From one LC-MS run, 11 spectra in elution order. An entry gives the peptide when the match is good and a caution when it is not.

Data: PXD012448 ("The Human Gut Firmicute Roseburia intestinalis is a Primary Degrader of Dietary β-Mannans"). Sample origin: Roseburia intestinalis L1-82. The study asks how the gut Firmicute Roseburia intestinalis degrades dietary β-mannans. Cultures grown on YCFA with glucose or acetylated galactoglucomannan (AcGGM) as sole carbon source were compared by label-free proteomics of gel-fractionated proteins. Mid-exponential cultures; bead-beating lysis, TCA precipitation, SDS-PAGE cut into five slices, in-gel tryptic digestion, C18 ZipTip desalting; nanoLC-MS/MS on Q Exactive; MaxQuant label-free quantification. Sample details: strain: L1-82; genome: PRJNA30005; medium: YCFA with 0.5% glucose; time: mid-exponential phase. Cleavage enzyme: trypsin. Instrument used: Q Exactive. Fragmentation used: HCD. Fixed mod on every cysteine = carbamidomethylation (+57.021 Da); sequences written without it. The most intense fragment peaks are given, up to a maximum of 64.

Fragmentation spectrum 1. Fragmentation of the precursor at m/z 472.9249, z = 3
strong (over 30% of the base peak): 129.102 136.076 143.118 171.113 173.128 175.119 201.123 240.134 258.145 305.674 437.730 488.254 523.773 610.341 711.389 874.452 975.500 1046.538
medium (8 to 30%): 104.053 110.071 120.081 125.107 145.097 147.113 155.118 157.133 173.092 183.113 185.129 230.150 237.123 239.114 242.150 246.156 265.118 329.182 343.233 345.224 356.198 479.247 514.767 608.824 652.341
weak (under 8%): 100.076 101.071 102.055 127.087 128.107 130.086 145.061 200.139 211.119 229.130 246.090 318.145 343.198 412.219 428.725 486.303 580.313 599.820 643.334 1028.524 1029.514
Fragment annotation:
a2: 173.128
internal GI-28: 143.118
y6: 711.389
imm Y: 136.076
y7: 874.452
y5: 610.341
y9^2: 523.773
b2: 201.123
b3: 258.145
internal GI: 171.113
y9: 1046.538
y8: 975.500
y1: 175.119
b3-18: 240.134
y8^2: 488.254
y5^2: 305.674
y7^2: 437.730
imm H: 110.071
y6^2: 356.198
internal TY-28: 237.123
internal AT: 173.092
y3: 345.224
y2: 246.156
internal GIA: 242.150
y9-18^2: 514.767
y12^2: 652.341
b2-18: 183.113
internal AT-28: 145.097
internal TH: 239.114
a3: 230.150
y11^2: 608.824
internal TY: 265.118
y8-18^2: 479.247
internal IA: 185.129
internal SGIA: 329.182
internal IA-28: 157.133
y10^2: 580.313
y11-18^2: 599.820
y9-18: 1028.524
y12-18^2: 643.334
internal SG: 145.061
internal GIAT: 343.198
imm Q: 101.071
y9-17: 1029.514
y7-18^2: 428.725
internal TH-28: 211.119
y2-17: 229.130
Peptide candidates:
- LSGIATYTHQVAR (99%)

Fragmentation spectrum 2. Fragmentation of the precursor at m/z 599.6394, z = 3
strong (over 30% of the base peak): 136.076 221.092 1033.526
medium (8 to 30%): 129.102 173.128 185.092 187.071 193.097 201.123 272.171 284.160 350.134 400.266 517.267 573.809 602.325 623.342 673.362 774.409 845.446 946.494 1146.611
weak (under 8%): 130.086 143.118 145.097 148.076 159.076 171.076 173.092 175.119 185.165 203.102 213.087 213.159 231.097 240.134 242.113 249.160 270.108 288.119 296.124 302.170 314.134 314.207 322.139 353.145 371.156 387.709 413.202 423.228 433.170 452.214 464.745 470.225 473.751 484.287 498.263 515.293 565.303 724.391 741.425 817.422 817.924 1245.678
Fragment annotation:
imm Y: 136.076
y10: 1033.526
b2: 221.092
y7: 774.409
y11: 1146.611
y2: 272.171
y3: 400.266
y8: 845.446
y9: 946.494
y11^2: 573.809
y5: 602.325
y6: 673.362
internal TTV-18: 284.160
a2: 193.097
internal TV: 201.123
internal TV-28: 173.128
y10^2: 517.267
internal TT-18: 185.092
b3: 350.134
internal GE: 187.071
y12^2: 623.342
y1: 175.119
internal TTV: 302.170
internal TT: 203.102
internal GET: 288.119
y9^2: 473.751
internal VL-28: 185.165
y16^2+i: 817.924
y9-18^2: 464.745
y14^2: 724.391
internal GET-18: 270.108
y7^2: 387.709
internal ET-18: 213.087
y16^2: 817.422
internal VL: 213.159
y4: 515.293
internal ET: 231.097
y4-17: 498.263
y8^2: 423.228
a3: 322.139
internal TVL: 314.207
b4-18: 433.170
internal TA: 173.092
y12: 1245.678
internal AS: 159.076
internal TA-28: 145.097
Peptide candidates:
- YGETTVLSTATASDKPR (99%)

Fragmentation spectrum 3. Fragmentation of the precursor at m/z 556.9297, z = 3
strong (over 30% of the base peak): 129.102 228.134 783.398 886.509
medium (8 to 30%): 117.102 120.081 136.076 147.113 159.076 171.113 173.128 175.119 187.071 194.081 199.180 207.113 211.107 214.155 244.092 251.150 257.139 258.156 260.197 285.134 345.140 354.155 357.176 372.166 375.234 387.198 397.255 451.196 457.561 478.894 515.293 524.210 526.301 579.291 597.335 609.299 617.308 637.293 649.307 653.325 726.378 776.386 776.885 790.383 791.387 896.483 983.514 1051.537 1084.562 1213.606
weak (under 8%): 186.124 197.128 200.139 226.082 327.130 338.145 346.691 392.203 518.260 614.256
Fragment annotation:
imm Y: 136.076
y1: 175.119
a2: 207.113
y4-64: 515.293
b3: 372.166
y3-64: 387.198
y11^3: 478.894
y2-64: 258.156
y4: 579.291
y3: 451.196
y10^2: 649.307
b3-18: 354.155
y10-64^2: 617.308
imm F: 120.081
y5^2: 346.691
y8^2: 518.260
Peptide candidates:
- AYHFDVDELKEM[Oxidation]R (90%)
Probable second peptide in the scan: VQINETSIGEAEHLK, charge 3, m/z 556.63; its peaks: y1 147.113, b2 228.134, y2 260.197, y3 397.255, y4 526.301, y5 597.335, y6 726.378, y7 783.398, y8 896.483, y9 983.514, y10 1084.562, y11 1213.606

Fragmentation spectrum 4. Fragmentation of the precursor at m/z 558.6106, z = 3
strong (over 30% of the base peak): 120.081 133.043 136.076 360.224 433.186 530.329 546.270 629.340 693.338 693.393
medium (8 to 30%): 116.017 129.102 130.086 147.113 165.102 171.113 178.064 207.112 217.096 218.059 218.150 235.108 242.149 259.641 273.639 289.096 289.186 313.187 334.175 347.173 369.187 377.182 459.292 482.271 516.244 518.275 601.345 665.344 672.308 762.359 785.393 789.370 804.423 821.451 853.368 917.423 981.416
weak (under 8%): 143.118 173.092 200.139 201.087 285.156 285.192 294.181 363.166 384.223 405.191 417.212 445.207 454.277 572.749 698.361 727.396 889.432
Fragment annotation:
imm F: 120.081
b4: 546.270
b5: 693.338
y6: 530.329
imm Y: 136.076
imm C(cam): 133.043
y7: 693.393
b3: 433.186
y4: 360.224
b5-64: 629.340
y1-18: 129.102
y5: 459.292
y2: 218.150
y3: 289.186
y1: 147.113
internal CQ: 289.096
y8-17: 804.423
internal AVA: 242.149
y8: 821.451
a5: 665.344
b4-64: 482.271
internal AVAA: 313.187
b6: 853.368
internal AV: 171.113
y1-17: 130.086
internal YA: 235.108
b7-64: 917.423
internal YA-28: 207.112
b4^2: 273.639
b5^2: 347.173
internal YAV: 334.175
a4: 518.275
b6-64: 789.370
b3-64: 369.187
b3^2: 217.096
internal AV-28: 143.118
b8^2: 572.749
y2-18: 200.139
internal QYA: 363.166
a3: 405.191
Peptide candidates:
- RM[Oxidation]ELFCQYAVAAAK (99%)

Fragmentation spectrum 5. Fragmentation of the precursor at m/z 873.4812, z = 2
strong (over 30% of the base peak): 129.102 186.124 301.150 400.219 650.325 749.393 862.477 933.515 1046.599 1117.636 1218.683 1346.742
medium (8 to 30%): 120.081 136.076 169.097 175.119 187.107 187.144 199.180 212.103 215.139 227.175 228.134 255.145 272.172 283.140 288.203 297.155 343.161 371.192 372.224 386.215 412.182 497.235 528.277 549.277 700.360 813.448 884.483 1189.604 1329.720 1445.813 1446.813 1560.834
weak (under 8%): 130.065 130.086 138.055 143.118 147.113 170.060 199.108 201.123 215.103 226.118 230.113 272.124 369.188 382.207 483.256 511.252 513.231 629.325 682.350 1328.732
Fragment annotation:
y11: 1218.683
y8: 933.515
y12: 1346.742
y9: 1046.599
y10: 1117.636
b3: 301.150
y7: 862.477
y6: 749.393
b2: 186.124
y5: 650.325
b4: 400.219
b3-18: 283.140
a4: 372.224
y2: 272.172
imm Y: 136.076
y14: 1560.834
y13+i: 1446.813
y13: 1445.813
y1: 175.119
b5: 528.277
y2-17: 255.145
y12-17: 1329.720
y3: 386.215
b9: 884.483
y4: 549.277
b7: 700.360
internal DV-28: 187.107
b2-17: 169.097
b8: 813.448
internal DVQ: 343.161
internal VQ: 228.134
internal NP: 212.103
internal QT: 230.113
b7-18: 682.350
b5-17: 511.252
internal DV: 215.103
internal VT: 201.123
b6: 629.325
y12-18: 1328.732
b4-18: 382.207
y3-17: 369.188
Peptide candidates:
- GKDVQTALAIVTYNPR (99%)

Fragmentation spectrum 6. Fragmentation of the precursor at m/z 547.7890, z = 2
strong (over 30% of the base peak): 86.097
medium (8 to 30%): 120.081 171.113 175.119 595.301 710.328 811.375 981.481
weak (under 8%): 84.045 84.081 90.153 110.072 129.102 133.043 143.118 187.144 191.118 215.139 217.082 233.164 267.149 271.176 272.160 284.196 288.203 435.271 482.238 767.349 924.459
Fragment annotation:
imm L/I: 86.097
y6: 811.375
y8: 981.481
imm F: 120.081
y4: 595.301
y5: 710.328
b2: 171.113
y1: 175.119
a2: 143.118
y7: 924.459
internal IT: 215.139
internal IT-28: 187.144
y3: 435.271
internal GIT: 272.160
internal TD: 217.082
y2: 288.203
b3: 284.196
y8-18^2: 482.238
y2-17: 271.176
imm C(cam): 133.043
Peptide candidates:
- LGITDCFLR (99%)

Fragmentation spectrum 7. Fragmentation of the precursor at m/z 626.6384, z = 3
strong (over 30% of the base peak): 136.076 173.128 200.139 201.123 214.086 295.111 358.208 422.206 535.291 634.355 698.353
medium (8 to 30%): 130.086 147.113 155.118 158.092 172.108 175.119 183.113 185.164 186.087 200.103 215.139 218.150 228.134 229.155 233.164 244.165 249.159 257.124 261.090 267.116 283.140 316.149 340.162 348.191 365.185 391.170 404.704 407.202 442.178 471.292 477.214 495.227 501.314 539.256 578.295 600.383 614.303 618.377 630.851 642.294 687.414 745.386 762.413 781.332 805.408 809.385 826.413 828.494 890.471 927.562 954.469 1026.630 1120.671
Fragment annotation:
a2: 173.128
y2-18: 200.139
y4: 422.206
imm Y: 136.076
y5: 535.291
b2: 201.123
y6: 698.353
y4-64: 358.208
internal FM[Oxidation]: 295.111
y6-64: 634.355
y5-64: 471.292
internal PGQ: 283.140
b5: 642.294
y2: 218.150
b4: 495.227
y1: 147.113
b3: 348.191
y7-17: 809.385
y7: 826.413
y9: 954.469
internal GQ: 186.087
b2-18: 183.113
internal FM[Oxidation]F: 442.178
internal PGQGAQ: 539.256
internal QGA: 257.124
y7-64: 762.413
y1-17: 130.086
internal PGQG: 340.162
internal AQ-28: 172.108
y3: 365.185
internal AQ: 200.103
internal FM[Oxidation]-28: 267.116
y9-64: 890.471
internal GQ-28: 158.092
a5: 614.303
b5-64: 578.295
b4-18: 477.214
Peptide candidates:
- TVFM[Oxidation]FPGQGAQYIGM[Oxidation]AK (99%)

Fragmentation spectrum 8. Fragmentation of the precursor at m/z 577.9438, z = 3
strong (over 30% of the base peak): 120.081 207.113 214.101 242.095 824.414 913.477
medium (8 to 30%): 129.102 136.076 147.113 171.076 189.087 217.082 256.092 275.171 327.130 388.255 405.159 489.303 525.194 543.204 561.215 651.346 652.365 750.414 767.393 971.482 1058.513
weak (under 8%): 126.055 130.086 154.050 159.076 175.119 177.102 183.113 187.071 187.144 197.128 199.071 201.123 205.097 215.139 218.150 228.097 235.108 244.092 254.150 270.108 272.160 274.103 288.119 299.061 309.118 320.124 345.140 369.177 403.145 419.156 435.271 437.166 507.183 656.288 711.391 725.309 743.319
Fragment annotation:
imm F: 120.081
y8: 824.414
internal SF-28: 207.113
a2: 189.087
b2: 217.082
y3: 275.171
imm Y: 136.076
y4: 388.255
y6: 652.365
y5: 489.303
y9: 971.482
b6-18: 543.204
y10: 1058.513
y1-18: 129.102
y7: 767.393
y1: 147.113
internal DGT-18: 256.092
b6: 561.215
b3: 288.119
y2-17: 201.123
y2: 218.150
internal SF: 235.108
y1-17: 130.086
internal ADGT: 345.140
b7-18: 656.288
internal DGT: 274.103
internal TI: 215.139
internal AD: 187.071
internal FGD: 320.124
internal TI-28: 187.144
internal TI-18: 197.128
internal GDYT: 437.166
b3-18: 270.108
internal ADG: 244.092
b4: 403.145
internal FG-28: 177.102
internal GTI-18: 254.150
internal GT: 159.076
b2-18: 199.071
internal FG: 205.097
internal GTI: 272.160
b8-18: 743.319
Peptide candidates:
- SEADGTISFGDYTLGAK (99%)

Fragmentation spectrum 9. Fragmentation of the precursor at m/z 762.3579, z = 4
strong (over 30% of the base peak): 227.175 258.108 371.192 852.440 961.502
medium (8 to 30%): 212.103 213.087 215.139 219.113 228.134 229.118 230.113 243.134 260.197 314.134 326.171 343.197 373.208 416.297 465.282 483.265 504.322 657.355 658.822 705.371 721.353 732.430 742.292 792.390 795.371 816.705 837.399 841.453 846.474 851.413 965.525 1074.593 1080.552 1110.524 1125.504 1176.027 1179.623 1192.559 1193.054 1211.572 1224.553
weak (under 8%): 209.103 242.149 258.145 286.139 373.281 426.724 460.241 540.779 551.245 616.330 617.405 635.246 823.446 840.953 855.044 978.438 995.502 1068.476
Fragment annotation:
b3: 258.108
internal II: 227.175
b4: 371.192
y6: 852.440
internal EI-28: 215.139
y8: 1080.552
y5: 705.371
y7: 965.525
y19^3: 816.705
internal ID: 229.118
y19-64^2+i: 1193.054
a4: 343.197
internal EI: 243.134
y19^2: 1224.553
y9: 1179.623
y7^2: 483.265
y19-64^2: 1192.559
internal IDP: 326.171
internal DP: 213.087
y18^2: 1176.027
internal DPT: 314.134
y17^2: 1125.504
a3: 230.113
y3: 416.297
y8^2: 540.779
y6^2: 426.724
y16^2: 1068.476
y20^3: 855.044
y15-17^2: 978.438
Peptide candidates:
- GAEIIDPTNYDRM[Oxidation]DEMVDLFCELRK (55%)
- GAEIIDPTNYDRMDEM[Oxidation]VDLFCELRK (45%)

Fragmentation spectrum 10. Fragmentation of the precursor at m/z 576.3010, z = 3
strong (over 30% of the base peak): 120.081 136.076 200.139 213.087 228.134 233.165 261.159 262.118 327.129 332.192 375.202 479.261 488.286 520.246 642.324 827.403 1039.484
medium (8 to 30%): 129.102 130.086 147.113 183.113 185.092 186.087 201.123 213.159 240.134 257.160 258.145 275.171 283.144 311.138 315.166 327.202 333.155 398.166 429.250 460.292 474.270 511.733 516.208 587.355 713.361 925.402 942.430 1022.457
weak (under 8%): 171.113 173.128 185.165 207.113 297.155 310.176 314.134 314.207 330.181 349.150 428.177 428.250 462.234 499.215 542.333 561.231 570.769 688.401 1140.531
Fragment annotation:
b3: 375.202
imm F: 120.081
y4: 479.261
a2: 233.165
internal NI-28: 200.139
y5: 642.324
y3: 332.192
imm Y: 136.076
internal PD: 213.087
internal FN: 262.118
b2: 261.159
y9: 1039.484
y9^2: 520.246
y7: 827.403
internal NI: 228.134
b4: 488.286
internal PDN: 327.129
y1-18: 129.102
y8: 942.430
a4: 460.292
y6: 713.361
y1: 147.113
internal PDNA: 398.166
internal VT: 201.123
y2-17: 258.145
internal NIV: 327.202
internal PD-28: 185.092
y1-17: 130.086
y9-17: 1022.457
y9-17^2: 511.733
internal YF-28: 283.144
internal NA: 186.087
internal FNIV: 474.270
b5: 587.355
y2: 275.171
y3-17: 315.166
y8-17: 925.402
internal FGQ: 333.155
internal YF: 311.138
y4^2: 240.134
internal IV: 213.159
internal VT-18: 183.113
y2-18: 257.160
internal TPDN: 428.177
b6: 688.401
y10: 1140.531
internal NAY: 349.150
internal NIVT: 428.250
internal TPD: 314.134
internal IV-28: 185.165
y10^2: 570.769
internal IVT: 314.207
internal PDNAY: 561.231
y4-17: 462.234
internal VT-28: 173.128
Peptide candidates:
- LFNIVTPDNAYFGQK (99%)

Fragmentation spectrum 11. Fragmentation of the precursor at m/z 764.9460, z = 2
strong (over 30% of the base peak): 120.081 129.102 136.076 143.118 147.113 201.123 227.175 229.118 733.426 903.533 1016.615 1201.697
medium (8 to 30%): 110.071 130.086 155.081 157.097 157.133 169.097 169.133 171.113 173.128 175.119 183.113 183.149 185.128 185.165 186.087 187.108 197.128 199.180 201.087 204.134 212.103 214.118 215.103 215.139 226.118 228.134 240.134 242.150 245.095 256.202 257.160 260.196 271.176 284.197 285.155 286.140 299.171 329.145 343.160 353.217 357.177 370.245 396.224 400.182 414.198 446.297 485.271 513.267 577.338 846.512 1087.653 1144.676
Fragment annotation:
y9: 903.533
b2: 229.118
y1-18: 129.102
y7: 733.426
y1: 147.113
a2: 201.123
y13: 1201.697
y10: 1016.615
y2: 260.196
y4: 446.297
internal GGA: 186.087
y1-17: 130.086
internal GGAL: 299.171
y5: 577.338
internal VGG: 214.118
b6: 513.267
y8: 846.512
y12: 1144.676
internal VGGA: 285.155
internal LGL: 284.197
internal GLG: 228.134
a6: 485.271
internal GAL: 242.150
y11: 1087.653
internal DVGG: 329.145
Peptide candidates:
- LDVGGALGLGVMSVIK (99%)